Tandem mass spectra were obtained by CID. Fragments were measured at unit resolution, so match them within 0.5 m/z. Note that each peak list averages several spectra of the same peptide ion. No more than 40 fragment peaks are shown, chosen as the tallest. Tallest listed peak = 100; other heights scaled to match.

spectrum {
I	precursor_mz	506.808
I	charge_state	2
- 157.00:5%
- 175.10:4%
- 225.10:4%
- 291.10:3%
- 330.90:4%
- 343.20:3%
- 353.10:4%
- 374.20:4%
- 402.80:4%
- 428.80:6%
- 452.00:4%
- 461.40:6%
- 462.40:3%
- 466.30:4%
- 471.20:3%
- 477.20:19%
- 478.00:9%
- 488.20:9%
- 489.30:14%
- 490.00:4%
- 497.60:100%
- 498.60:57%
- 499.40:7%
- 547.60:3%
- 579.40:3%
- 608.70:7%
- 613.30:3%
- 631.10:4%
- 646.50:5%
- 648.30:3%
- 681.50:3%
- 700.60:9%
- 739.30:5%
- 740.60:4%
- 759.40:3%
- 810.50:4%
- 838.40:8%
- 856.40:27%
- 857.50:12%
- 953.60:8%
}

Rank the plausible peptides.
1) RPLVLC(+57.02)VR - 0.99

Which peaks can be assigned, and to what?
175.10: y1
759.40: y6
856.40: y7
428.80: y7++
466.30: b4
579.40: b5
739.30: b6
838.40: b7
157.00: y1-H2O
810.50: a7
497.60: precursor-H2O++
857.50: y7 M+1

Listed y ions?
y1, y6 and y7.